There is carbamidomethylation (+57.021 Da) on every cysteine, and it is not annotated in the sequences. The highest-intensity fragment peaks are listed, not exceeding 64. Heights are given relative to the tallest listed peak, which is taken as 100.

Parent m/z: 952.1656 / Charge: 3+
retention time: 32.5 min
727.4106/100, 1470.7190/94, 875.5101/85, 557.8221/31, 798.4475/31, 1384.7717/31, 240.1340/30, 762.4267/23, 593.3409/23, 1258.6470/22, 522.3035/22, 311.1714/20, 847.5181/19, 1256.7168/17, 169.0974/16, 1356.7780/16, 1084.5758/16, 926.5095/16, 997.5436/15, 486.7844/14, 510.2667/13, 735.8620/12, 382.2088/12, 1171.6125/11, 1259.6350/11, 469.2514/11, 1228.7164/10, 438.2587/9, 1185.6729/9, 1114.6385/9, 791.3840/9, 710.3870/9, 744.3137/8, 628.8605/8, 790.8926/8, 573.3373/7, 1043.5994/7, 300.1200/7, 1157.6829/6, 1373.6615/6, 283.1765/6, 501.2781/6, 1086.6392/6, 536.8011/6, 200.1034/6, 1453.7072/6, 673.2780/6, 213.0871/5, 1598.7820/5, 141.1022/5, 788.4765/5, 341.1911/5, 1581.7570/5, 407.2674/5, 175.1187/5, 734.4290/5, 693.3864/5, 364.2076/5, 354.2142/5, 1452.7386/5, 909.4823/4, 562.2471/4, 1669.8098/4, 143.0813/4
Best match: SPRQPPVLPAAAAQPDSSSAQAPGPSTLR
How sure: 99%
Mods: none
Elemental formula: C122H200N38O41
Calculated monoisotopic mass: 2853.4733 Da
Matched intensity: 92%
Backbone bonds with an ion: 20 of 28
Observed mass: 2853.475 Da
Residues the ladder does not order: S1-R3, P5-V7, P23-G24, P25-L28
Peak identities: 141.1022 (int PA-CO) | 143.0813 (int AA) | 169.0974 (int PA) | 175.1187 (y1) | 200.1034 (int AQ) | 213.0871 (int PD) | 240.1340 (int PAA) | 300.1200 (int PDS) | 311.1714 (int PAAA) | 341.1911 (b3) | 364.2076 (y7^2+) | 382.2088 (int PAAAA) | 407.2674 (int PPVL) | 438.2587 (b8^2+) | 469.2514 (b4) | 486.7844 (b9^2+) | 510.2667 (int PAAAAQ) | 522.3035 (b10^2+) | 557.8221 (b11^2+) | 573.3373 (y5) | 593.3409 (b12^2+) | 628.8605 (b13^2+) | 710.3870 (y7-NH3) | 727.4106 (y7) | 734.4290 (a7) | 735.8620 (y15^2+) | 762.4267 (b7) | 790.8926 (y16-H2O^2+) | 791.3840 (y16-NH3^2+) | 798.4475 (y8) | 847.5181 (a8) | 875.5101 (b8) | 909.4823 (y9-NH3) | 926.5095 (y9) | 997.5436 (y10) | 1043.5994 (b10) | 1084.5758 (y11) | 1086.6392 (a11) | 1114.6385 (b11) | 1157.6829 (a12) | 1171.6125 (y12) | 1185.6729 (b12) | 1228.7164 (a13) | 1256.7168 (b13) | 1258.6470 (y13) | 1356.7780 (a14) | 1373.6615 (y14) | 1384.7717 (b14) | 1470.7190 (y15) | 1581.7570 (y16-NH3) | 1598.7820 (y16) | 1669.8098 (y17)

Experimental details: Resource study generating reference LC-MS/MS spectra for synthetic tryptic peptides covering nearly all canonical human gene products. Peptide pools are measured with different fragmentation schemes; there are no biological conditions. The sample: run type: standard. Fragmented by HCD. Origin: chemical peptide synthesis.